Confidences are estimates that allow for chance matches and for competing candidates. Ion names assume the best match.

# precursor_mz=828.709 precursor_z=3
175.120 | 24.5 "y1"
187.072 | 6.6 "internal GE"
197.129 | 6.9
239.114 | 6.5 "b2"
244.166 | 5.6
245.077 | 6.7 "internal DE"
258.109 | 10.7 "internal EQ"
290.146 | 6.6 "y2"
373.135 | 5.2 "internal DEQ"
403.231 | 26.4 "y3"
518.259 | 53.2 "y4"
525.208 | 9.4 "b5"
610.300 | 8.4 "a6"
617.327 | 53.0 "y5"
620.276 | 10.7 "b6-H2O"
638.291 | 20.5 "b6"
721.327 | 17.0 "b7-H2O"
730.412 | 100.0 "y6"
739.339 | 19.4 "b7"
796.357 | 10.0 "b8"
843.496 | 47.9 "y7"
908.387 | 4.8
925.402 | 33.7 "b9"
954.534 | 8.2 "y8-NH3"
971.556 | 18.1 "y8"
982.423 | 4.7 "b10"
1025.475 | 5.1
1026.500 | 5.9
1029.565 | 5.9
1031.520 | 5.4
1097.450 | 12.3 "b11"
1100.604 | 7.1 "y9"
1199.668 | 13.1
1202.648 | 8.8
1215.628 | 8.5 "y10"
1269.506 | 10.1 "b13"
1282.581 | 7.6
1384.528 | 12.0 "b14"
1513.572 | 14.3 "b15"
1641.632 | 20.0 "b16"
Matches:
1. HTGDNLTGEGDGDDEQILVDLDR (confidence 99%)
PTMs: none; Molecular formula: C100H158N30O44; Calculated monoisotopic mass: 2483.1048 Da; Share of listed intensity explained: 90%; Cleavages seen: 18 of 22; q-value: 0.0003; Protein match: General stress protein 16U (yceD2, A0ABY3YW39); Neutral mass: 2483.105 Da; Order taken from the database: H1-T2, G3-N5, G12-D13

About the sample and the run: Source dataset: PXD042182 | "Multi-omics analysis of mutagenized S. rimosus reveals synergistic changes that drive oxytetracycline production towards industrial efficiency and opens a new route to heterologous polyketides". Origin (species): Streptomyces rimosus subsp. rimosus. Sample details: material: cells. Proteins were digested with trypsin. Mass spectrometer: Q Exactive HF. Note that fragments of known charge are reported as if singly charged.